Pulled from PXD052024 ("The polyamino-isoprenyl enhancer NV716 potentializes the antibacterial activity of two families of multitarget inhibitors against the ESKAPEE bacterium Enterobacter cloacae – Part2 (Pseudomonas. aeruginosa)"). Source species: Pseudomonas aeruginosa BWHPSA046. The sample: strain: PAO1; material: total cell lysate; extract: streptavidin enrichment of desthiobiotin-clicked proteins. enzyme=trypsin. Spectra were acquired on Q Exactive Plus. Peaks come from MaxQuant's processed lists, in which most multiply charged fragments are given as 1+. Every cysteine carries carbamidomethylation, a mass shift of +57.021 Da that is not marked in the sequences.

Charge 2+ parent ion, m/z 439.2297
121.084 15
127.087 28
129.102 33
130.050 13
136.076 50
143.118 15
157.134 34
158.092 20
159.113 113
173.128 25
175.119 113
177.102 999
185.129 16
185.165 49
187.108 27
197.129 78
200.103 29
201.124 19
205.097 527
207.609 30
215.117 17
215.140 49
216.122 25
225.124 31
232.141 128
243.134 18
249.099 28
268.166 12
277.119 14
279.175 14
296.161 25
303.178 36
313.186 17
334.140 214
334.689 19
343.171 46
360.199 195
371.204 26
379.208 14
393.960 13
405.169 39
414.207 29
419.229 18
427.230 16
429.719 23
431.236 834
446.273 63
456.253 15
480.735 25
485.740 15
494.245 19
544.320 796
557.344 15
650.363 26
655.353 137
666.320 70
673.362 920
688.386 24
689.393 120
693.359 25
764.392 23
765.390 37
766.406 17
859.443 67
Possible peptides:
  GFEIAQGR: confident
Modified residues: none
Calculated mass: 876.4454 Da
Precursor error: -0.6 ppm
Backbone bonds with an ion: 6 of 7
Observed mass: 876.445 Da
Stretches of unproven order: G1-F2
Peak annotations:
157.134,int. IA-CO
158.092,y1-NH3+
175.119,y1+
177.102,a2+
185.129,int. IA
200.103,int. AQ
205.097,b2+
207.609,y4-NH3++
215.140,int. EI-CO
216.122,y4++
225.124,int. EI-H2O
232.141,y2+
243.134,int. EI
277.119,int. FE
313.186,int. IAQ
334.140,b3+
343.171,y3-NH3+
360.199,y3+
414.207,y4-NH3+
431.236,y4+
544.320,y5+
655.353,y6-H2O+
673.362,y6+